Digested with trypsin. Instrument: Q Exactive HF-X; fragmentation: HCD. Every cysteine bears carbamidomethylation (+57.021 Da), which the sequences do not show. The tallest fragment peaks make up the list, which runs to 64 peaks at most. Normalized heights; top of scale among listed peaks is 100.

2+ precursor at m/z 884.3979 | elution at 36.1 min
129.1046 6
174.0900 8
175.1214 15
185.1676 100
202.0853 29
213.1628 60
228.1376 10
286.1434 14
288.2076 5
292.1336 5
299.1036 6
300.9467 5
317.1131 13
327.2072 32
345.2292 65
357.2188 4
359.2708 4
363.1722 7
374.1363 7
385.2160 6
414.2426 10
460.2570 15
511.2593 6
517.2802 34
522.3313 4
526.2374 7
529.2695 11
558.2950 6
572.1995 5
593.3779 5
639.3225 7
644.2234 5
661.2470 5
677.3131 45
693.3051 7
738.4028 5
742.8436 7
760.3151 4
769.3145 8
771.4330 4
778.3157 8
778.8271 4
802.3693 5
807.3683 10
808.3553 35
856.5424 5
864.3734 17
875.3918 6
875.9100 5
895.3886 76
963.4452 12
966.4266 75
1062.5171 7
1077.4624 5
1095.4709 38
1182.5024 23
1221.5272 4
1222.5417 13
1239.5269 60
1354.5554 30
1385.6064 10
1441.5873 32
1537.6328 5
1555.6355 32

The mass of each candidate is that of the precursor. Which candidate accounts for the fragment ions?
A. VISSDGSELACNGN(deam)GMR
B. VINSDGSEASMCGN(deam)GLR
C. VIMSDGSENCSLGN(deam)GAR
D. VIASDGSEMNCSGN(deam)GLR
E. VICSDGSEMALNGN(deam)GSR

Candidate B. Matched fragment ions of the b and y series: 4 for A, 21 for B, 4 for C, 8 for D and 4 for E.

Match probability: 99%
Peak identities:
* 174.09 = internal NS-CO
* 175.12 = y1
* 185.17 = a2
* 202.09 = internal NS
* 213.16 = b2
* 228.14 = internal IN
* 286.14 = internal N(deam)GL
* 288.21 = y2
* 299.10 = internal NSD-H2O
* 317.11 = internal NSD
* 327.21 = b3
* 345.23 = y3
* 374.14 = internal NSDG
* 414.24 = b4
* 460.26 = y4
* 511.26 = b5-H2O
* 517.28 = y5
* 529.27 = b5
* 677.31 = y6
* 769.31 = y15-H2O++
* 778.32 = y15++
* 802.37 = b8
* 808.36 = y7
* 875.39 = p-H2O++
* 895.39 = y8
* 966.43 = y9
* 1077.46 = y10-H2O
* 1095.47 = y10
* 1182.50 = y11
* 1239.53 = y12
* 1354.56 = y13
* 1441.59 = y14
* 1537.63 = y15-H2O
* 1555.64 = y15